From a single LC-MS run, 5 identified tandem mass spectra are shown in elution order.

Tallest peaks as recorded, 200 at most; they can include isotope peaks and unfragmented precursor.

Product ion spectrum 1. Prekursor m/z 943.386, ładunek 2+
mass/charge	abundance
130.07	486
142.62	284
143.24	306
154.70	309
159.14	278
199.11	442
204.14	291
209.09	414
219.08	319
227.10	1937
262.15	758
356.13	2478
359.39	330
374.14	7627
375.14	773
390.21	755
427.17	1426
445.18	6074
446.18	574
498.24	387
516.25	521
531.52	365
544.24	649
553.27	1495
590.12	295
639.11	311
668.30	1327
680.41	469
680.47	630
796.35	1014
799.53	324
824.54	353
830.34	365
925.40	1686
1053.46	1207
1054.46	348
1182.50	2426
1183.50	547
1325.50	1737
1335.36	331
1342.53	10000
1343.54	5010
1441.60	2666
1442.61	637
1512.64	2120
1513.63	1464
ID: [Delta:H(2)C(2)]-EAM[Oxidation]AVC[Carbamidomethyl]EQEQDYQSR (high)
Fragment assignments: 199.11 [a2], 209.09 [b2-H2O], 219.08 [internal AM[Oxidation]], 227.10 [b2], 262.15 [y2], 356.13 [b3-H2O], 374.14 [b3], 375.14 [b3 M+1], 390.21 [y3], 427.17 [b4-H2O], 445.18 [b4], 446.18 [b4 M+1], 516.25 [a5], 544.24 [b5], 553.27 [y4], 668.30 [y5], 796.35 [y6], 830.34 [y13^2], 925.40 [y7], 1053.46 [y8], 1054.46 [y8 M+1], 1182.50 [y9], 1183.50 [y9 M+1], 1325.50 [y10-NH3], 1342.53 [y10], 1343.54 [y10 M+1], 1441.60 [y11], 1442.61 [y11 M+1], 1512.64 [y12], 1513.63 [y12 M+1]

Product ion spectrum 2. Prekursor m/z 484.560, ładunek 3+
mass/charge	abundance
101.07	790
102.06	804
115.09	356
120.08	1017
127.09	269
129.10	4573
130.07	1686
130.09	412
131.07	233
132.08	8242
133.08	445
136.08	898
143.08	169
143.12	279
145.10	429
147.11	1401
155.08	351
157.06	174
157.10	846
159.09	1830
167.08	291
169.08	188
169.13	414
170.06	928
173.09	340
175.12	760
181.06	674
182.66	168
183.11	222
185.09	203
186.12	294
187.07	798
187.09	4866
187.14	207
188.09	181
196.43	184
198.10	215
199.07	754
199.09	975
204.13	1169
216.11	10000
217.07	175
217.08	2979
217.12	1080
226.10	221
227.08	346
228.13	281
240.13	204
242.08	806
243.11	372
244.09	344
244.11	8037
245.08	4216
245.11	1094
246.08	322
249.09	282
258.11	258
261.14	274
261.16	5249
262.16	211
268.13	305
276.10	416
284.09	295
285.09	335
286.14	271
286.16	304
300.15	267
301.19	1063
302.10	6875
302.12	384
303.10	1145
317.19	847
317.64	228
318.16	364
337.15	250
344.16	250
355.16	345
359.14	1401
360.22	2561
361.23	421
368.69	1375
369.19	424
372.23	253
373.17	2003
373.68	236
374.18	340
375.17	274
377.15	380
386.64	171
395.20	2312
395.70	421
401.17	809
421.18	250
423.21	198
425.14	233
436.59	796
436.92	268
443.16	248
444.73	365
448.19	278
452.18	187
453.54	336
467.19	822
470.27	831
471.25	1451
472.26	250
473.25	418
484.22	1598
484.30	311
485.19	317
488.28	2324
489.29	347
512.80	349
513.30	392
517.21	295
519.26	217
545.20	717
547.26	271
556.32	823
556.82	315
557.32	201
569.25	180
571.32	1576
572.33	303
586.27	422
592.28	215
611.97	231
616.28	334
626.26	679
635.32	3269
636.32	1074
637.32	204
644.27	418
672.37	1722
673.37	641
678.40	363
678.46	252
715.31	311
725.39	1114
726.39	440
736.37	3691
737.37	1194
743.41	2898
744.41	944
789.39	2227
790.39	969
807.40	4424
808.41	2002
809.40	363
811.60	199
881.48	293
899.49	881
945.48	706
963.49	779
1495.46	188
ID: GWDEGVATM[Oxidation]QVGGK selected as M+1 (very high)
Fragment assignments: 101.07 [Imm-Q], 102.06 [Imm-E], 129.10 [y1-H2O], 130.09 [y1-NH3], 145.10 [internal AT-CO], 147.11 [y1], 155.08 [internal AT-H2O], 157.10 [internal GV], 159.09 [Imm-W], 173.09 [internal AT], 186.12 [y2-H2O], 187.07 [internal EG], 204.13 [y2], 216.11 [a2], 217.08 [internal DE-CO], 217.12 [a2 M+1], 226.10 [b2-H2O], 228.13 [internal QV], 244.11 [b2], 245.08 [internal DE], 245.11 [b2 M+1], 246.08 [internal DE M+1], 249.09 [internal TM[Oxidation]], 261.16 [y3], 262.16 [y3 M+1], 268.13 [internal EGV-H2O], 276.10 [internal M[Oxidation]Q], 284.09 [internal DEG-H2O], 286.14 [internal EGV], 286.16 [y6-CH4SO^2], 302.10 [internal DEG], 303.10 [internal DEG M+1], 318.16 [y6^2], 359.14 [b3], 360.22 [y4], 361.23 [y4 M+1], 368.69 [y7^2], 369.19 [y7^2 M+1], 375.17 [internal M[Oxidation]QV], 377.15 [internal TM[Oxidation]Q], 395.20 [y8-H2O^2], 395.70 [y8-H2O^2 M+1], 401.17 [internal DEGV], 444.73 [y9-H2O^2], 448.19 [internal ATM[Oxidation]Q], 471.25 [y5-NH3], 472.26 [y5-NH3 M+1], 473.25 [y10-H2O^2], 488.28 [y5], 489.29 [y5 M+1], 517.21 [a5], 545.20 [b5], 571.32 [y6-CH4SO], 572.33 [y6-CH4SO M+1], 616.28 [a6], 626.26 [b6-H2O], 635.32 [y6], 636.32 [y6 M+1], 637.32 [y6 M+2], 644.27 [b6], 672.37 [y7-CH4SO], 673.37 [y7-CH4SO M+1], 715.31 [b7], 736.37 [y7], 737.37 [y7 M+1], 743.41 [y8-CH4SO], 744.41 [y8-CH4SO M+1], 789.39 [y8-H2O], 790.39 [y8-H2O M+1], 807.40 [y8], 808.41 [y8 M+1], 809.40 [y8 M+2], 899.49 [y10-CH4SO], 945.48 [y10-H2O], 963.49 [y10]

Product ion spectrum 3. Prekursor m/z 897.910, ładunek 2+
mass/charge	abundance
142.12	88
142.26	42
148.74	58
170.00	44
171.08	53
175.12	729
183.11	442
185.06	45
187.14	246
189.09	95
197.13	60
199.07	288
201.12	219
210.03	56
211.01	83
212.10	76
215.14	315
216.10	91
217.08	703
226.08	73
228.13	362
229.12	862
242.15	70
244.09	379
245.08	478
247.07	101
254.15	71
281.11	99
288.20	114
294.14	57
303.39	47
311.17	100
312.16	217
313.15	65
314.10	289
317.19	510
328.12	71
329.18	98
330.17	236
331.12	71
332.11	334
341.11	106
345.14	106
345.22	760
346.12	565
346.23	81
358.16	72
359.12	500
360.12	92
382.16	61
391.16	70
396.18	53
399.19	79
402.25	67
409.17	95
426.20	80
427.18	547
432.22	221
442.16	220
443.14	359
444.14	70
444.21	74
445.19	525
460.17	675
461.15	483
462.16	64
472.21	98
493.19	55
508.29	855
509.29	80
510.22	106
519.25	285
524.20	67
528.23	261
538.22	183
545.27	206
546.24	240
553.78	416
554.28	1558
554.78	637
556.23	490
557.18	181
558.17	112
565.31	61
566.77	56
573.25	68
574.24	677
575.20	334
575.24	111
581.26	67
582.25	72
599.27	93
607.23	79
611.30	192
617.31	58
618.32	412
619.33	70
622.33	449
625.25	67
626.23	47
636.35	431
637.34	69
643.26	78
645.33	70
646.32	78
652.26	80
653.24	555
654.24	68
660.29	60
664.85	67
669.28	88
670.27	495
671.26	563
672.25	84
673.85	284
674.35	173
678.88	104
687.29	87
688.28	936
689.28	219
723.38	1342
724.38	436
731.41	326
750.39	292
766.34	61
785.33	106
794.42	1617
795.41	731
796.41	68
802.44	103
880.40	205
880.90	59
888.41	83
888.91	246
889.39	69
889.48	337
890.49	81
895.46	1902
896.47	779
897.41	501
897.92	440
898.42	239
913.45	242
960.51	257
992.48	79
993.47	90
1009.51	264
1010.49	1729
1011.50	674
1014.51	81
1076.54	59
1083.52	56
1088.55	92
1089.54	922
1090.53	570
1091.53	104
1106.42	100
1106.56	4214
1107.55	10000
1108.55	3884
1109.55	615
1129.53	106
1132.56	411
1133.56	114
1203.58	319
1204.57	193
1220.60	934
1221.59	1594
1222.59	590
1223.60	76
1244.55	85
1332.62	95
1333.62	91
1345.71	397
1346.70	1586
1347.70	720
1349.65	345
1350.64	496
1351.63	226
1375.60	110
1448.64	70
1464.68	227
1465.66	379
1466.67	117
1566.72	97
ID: LN[Deamidated]TDENPN[Deamidated]TASQYGIR (high)
Fragment assignments: 175.12 [y1], 189.09 [internal N[Deamidated]T-CO], 199.07 [internal N[Deamidated]T-H2O], 201.12 [a2], 212.10 [internal NP], 216.10 [internal SQ], 217.08 [internal N[Deamidated]T], 226.08 [internal EN-H2O], 229.12 [b2], 244.09 [internal EN], 245.08 [internal DE], 288.20 [y2], 312.16 [b3-H2O], 314.10 [internal N[Deamidated]TD-H2O], 328.12 [internal TDE-H2O], 330.17 [b3], 332.11 [internal N[Deamidated]TD], 341.11 [internal DEN-H2O], 345.22 [y3], 346.12 [internal TDE], 346.23 [y3 M+1], 359.12 [internal DEN], 360.12 [internal DEN M+1], 427.18 [b4-H2O], 445.19 [b4], 460.17 [internal TDEN], 461.15 [internal N[Deamidated]TDE], 472.21 [internal PN[Deamidated]TAS], 508.29 [y4], 509.29 [y4 M+1], 545.27 [y10-H2O^2], 546.24 [a5], 554.28 [y10^2], 554.78 [y10^2 M+1], 556.23 [b5-H2O], 574.24 [b5], 575.24 [b5 M+1], 611.30 [y11^2], 636.35 [y5], 660.29 [a6], 670.27 [b6-H2O], 671.26 [b6-NH3], 672.25 [b6-NH3 M+1], 688.28 [b6], 689.28 [b6 M+1], 723.38 [y6], 724.38 [y6 M+1], 785.33 [b7], 794.42 [y7], 795.41 [y7 M+1], 796.41 [y7 M+2], 888.91 [prec-H2O^2], 889.39 [prec-NH3^2], 895.46 [y8], 896.47 [y8 M+1], 992.48 [y9-H2O], 993.47 [y9-NH3], 1010.49 [y9], 1011.50 [y9 M+1], 1089.54 [y10-H2O], 1107.55 [y10], 1108.55 [y10 M+1], 1109.55 [y10 M+2], 1203.58 [y11-H2O], 1221.59 [y11], 1222.59 [y11 M+1], 1223.60 [y11 M+2], 1332.62 [y12-H2O], 1333.62 [y12-H2O M+1], 1350.64 [y12], 1351.63 [y12 M+1], 1448.64 [y13-NH3], 1465.66 [y13], 1466.67 [y13 M+1]

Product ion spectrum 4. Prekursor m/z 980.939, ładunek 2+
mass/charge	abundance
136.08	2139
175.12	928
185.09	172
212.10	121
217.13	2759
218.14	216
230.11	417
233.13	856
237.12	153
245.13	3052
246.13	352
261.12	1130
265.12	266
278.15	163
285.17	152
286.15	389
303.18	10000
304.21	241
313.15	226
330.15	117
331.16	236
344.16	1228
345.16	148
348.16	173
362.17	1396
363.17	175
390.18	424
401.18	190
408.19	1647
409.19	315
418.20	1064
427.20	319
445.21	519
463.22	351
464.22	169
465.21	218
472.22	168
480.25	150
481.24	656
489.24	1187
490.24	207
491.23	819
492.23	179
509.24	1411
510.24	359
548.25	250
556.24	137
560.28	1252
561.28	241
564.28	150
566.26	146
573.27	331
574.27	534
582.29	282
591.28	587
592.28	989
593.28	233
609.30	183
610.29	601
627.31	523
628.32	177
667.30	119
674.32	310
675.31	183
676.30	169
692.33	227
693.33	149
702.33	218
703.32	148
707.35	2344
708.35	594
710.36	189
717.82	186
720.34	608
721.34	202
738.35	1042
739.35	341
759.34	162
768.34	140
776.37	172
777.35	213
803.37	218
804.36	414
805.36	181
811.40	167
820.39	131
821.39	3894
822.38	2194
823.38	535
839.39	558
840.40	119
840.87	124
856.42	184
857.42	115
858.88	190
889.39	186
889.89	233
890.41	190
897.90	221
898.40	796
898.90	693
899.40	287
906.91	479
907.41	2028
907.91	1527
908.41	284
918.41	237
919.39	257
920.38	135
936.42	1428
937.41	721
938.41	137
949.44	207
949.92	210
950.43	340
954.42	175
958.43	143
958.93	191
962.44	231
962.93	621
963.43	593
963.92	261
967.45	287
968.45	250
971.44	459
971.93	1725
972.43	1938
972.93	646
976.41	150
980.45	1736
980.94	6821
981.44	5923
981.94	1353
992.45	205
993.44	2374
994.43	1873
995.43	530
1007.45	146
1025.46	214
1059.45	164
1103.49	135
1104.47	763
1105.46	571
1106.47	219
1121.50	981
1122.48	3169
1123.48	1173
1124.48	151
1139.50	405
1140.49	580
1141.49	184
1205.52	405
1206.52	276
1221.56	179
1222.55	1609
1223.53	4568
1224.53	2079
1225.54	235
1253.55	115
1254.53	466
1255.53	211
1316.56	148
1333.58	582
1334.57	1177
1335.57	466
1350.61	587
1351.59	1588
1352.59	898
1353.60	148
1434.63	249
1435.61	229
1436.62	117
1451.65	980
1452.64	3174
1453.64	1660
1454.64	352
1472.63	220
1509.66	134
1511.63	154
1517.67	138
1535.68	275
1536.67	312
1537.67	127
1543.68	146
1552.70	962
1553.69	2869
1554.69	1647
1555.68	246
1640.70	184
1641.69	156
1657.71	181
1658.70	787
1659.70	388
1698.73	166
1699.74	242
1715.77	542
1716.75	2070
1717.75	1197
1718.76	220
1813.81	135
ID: FPYTTQTQ[Deamidated]GN[Deamidated]NFAADQR (very high)
Fragment assignments: 136.08 [Imm-Y], 175.12 [y1], 212.10 [internal TQ-H2O], 217.13 [a2], 218.14 [a2 M+1], 230.11 [internal TQ], 233.13 [internal PY-CO], 237.12 [internal YT-CO], 245.13 [b2], 246.13 [b2 M+1], 261.12 [internal PY], 265.12 [internal YT], 285.17 [y2-H2O], 286.15 [y2-NH3], 303.18 [y2], 313.15 [internal TTQ-H2O], 331.16 [internal TTQ], 344.16 [internal PYT-H2O], 345.16 [internal PYT-H2O M+1], 362.17 [internal PYT], 363.17 [internal PYT M+1], 390.18 [b3-H2O], 401.18 [y3-NH3], 408.19 [b3], 409.19 [b3 M+1], 418.20 [y3], 463.22 [internal PYTT], 464.22 [internal PYTT M+1], 472.22 [y4-NH3], 481.24 [a4], 489.24 [y4], 490.24 [y4 M+1], 491.23 [b4-H2O], 492.23 [b4-H2O M+1], 509.24 [b4], 510.24 [b4 M+1], 560.28 [y5], 561.28 [y5 M+1], 582.29 [a5], 591.28 [internal PYTTQ], 592.28 [b5-H2O], 593.28 [b5-H2O M+1], 610.29 [b5], 667.30 [y12-H2O^2], 676.30 [y12^2], 692.33 [internal PYTTQT], 693.33 [internal PYTTQT M+1], 707.35 [y6], 708.35 [y6 M+1], 710.36 [a6], 717.82 [y13-H2O^2], 720.34 [b6-H2O], 721.34 [b6-H2O M+1], 738.35 [b6], 739.35 [b6 M+1], 768.34 [y14-H2O^2], 804.36 [y7-NH3], 805.36 [y7-NH3 M+1], 811.40 [a7], 821.39 [y7], 839.39 [b7], 840.40 [b7 M+1], 858.88 [y15^2], 898.40 [y16-H2O^2], 898.90 [y16-H2O^2 M+1], 899.40 [y16-H2O^2 M+2], 907.41 [y16^2], 907.91 [y16^2 M+1], 908.41 [y16^2 M+2], 918.41 [y8-H2O], 919.39 [y8-NH3], 936.42 [y8], 937.41 [y8 M+1], 950.43 [b8-H2O], 971.93 [prec-H2O^2], 972.43 [prec-H2O^2 M+1], 972.93 [prec-H2O^2 M+2], 976.41 [y9-NH3], 980.94 [prec^2], 981.44 [prec^2 M+1], 981.94 [prec^2 M+2], 993.44 [y9], 1007.45 [b9-H2O], 1025.46 [b9], 1104.47 [y10-H2O], 1105.46 [y10-H2O M+1], 1106.47 [y10-H2O M+2], 1122.48 [y10], 1123.48 [y10 M+1], 1124.48 [y10 M+2], 1140.49 [b10], 1141.49 [b10 M+1], 1205.52 [y11-H2O], 1206.52 [y11-H2O M+1], 1223.53 [y11], 1224.53 [y11 M+1], 1225.54 [y11 M+2], 1254.53 [b11], 1255.53 [b11 M+1], 1333.58 [y12-H2O], 1334.57 [y12-NH3], 1335.57 [y12-NH3 M+1], 1351.59 [y12], 1352.59 [y12 M+1], 1353.60 [y12 M+2], 1434.63 [y13-H2O], 1435.61 [y13-NH3], 1436.62 [y13-NH3 M+1], 1452.64 [y13], 1453.64 [y13 M+1], 1454.64 [y13 M+2], 1472.63 [b13], 1535.68 [y14-H2O], 1536.67 [y14-NH3], 1537.67 [y14-NH3 M+1], 1543.68 [b14], 1553.69 [y14], 1554.69 [y14 M+1], 1555.68 [y14 M+2], 1640.70 [b15-H2O], 1658.70 [b15], 1659.70 [b15 M+1], 1698.73 [y15-H2O], 1699.74 [y15-H2O M+1], 1716.75 [y15], 1717.75 [y15 M+1], 1718.76 [y15 M+2], 1813.81 [y16]

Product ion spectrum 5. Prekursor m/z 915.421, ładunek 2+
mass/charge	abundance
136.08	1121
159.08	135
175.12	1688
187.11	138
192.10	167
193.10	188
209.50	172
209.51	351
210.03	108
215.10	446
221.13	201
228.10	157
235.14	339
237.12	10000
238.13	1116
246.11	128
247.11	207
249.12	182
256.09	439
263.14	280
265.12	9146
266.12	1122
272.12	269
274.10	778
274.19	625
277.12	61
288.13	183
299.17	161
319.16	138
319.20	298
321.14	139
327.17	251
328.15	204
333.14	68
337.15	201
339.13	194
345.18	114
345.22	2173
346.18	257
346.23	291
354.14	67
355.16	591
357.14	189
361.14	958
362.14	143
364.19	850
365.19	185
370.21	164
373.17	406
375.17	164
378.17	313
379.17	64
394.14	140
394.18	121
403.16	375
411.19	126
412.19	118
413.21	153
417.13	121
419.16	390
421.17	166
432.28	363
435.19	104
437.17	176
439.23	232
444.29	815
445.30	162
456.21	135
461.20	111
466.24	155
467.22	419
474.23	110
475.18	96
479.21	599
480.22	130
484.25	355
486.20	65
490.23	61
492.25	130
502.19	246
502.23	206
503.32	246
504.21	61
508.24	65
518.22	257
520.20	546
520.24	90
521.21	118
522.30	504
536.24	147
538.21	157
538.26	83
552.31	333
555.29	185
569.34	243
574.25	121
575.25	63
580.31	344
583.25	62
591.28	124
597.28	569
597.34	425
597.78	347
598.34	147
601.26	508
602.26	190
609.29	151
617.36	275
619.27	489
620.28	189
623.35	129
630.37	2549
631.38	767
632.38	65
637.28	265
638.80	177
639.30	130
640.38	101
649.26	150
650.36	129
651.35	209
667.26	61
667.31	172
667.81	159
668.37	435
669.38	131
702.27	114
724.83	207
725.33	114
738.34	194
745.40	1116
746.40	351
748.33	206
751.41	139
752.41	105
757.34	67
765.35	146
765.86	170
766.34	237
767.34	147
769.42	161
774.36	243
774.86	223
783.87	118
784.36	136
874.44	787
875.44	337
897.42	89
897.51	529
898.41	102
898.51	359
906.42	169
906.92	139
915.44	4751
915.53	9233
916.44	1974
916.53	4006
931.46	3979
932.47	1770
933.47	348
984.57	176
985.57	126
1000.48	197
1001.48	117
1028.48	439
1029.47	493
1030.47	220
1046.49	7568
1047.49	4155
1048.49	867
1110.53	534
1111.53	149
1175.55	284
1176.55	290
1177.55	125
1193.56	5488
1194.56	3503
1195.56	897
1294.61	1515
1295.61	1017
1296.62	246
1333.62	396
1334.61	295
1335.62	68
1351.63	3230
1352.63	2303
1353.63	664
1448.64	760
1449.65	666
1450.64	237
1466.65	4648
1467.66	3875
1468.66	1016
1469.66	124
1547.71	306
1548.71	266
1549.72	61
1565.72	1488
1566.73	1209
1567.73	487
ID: TYVDGTFN[Deamidated]GEDWVAVR (very high)
Fragment assignments: 136.08 [Imm-Y], 159.08 [internal GT], 175.12 [y1], 187.11 [internal VD-CO], 215.10 [internal VD], 221.13 [internal TF-CO], 235.14 [internal YV-CO], 237.12 [a2], 238.13 [a2 M+1], 247.11 [b2-H2O], 249.12 [internal TF], 256.09 [internal DGT-H2O], 263.14 [internal YV], 265.12 [b2], 266.12 [b2 M+1], 272.12 [internal VDG], 274.10 [internal DGT], 274.19 [y2], 345.22 [y3], 346.18 [b3-H2O], 346.23 [y3 M+1], 364.19 [b3], 365.19 [b3 M+1], 373.17 [internal VDGT], 378.17 [internal YVD], 379.17 [internal YVD M+1], 417.13 [internal N[Deamidated]GED], 421.17 [internal DGTF], 435.19 [internal YVDG], 444.29 [y4], 445.30 [y4 M+1], 461.20 [b4-H2O], 466.24 [y8^2], 479.21 [b4], 480.22 [b4 M+1], 508.24 [a5], 518.22 [b5-H2O], 536.24 [b5], 597.28 [y10^2], 597.78 [y10^2 M+1], 609.29 [a6], 619.27 [b6-H2O], 620.28 [b6-H2O M+1], 630.37 [y5], 631.38 [y5 M+1], 632.38 [y5 M+2], 637.28 [b6], 638.80 [y11-H2O^2], 639.30 [y11-H2O^2 M+1], 667.31 [y12-H2O^2], 667.81 [y12-H2O^2 M+1], 724.83 [y13-H2O^2], 725.33 [y13-H2O^2 M+1], 745.40 [y6], 746.40 [y6 M+1], 766.34 [b7-H2O], 767.34 [b7-H2O M+1], 774.36 [y14-H2O^2], 774.86 [y14-H2O^2 M+1], 784.36 [b7], 874.44 [y7], 875.44 [y7 M+1], 906.42 [prec-H2O^2], 906.92 [prec-H2O^2 M+1], 931.46 [y8], 932.47 [y8 M+1], 933.47 [y8 M+2], 1028.48 [y9-H2O], 1029.47 [y9-NH3], 1030.47 [y9-NH3 M+1], 1046.49 [y9], 1047.49 [y9 M+1], 1048.49 [y9 M+2], 1175.55 [y10-H2O], 1176.55 [y10-H2O M+1], 1193.56 [y10], 1194.56 [y10 M+1], 1195.56 [y10 M+2], 1294.61 [y11], 1295.61 [y11 M+1], 1296.62 [y11 M+2], 1333.62 [y12-H2O], 1334.61 [y12-H2O M+1], 1335.62 [y12-H2O M+2], 1351.63 [y12], 1352.63 [y12 M+1], 1353.63 [y12 M+2], 1448.64 [y13-H2O], 1449.65 [y13-H2O M+1], 1450.64 [y13-H2O M+2], 1466.65 [y13], 1467.66 [y13 M+1], 1468.66 [y13 M+2], 1469.66 [y13 M+3], 1547.71 [y14-H2O], 1548.71 [y14-H2O M+1], 1549.72 [y14-H2O M+2], 1565.72 [y14], 1566.73 [y14 M+1], 1567.73 [y14 M+2]

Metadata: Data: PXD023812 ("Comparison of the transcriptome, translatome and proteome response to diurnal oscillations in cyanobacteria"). Taxonomy: Synechocystis sp. PCC 6803 substr. GT-I. Protease for the digest: trypsin. How were the spectra acquired? On Q Exactive HF, using HCD.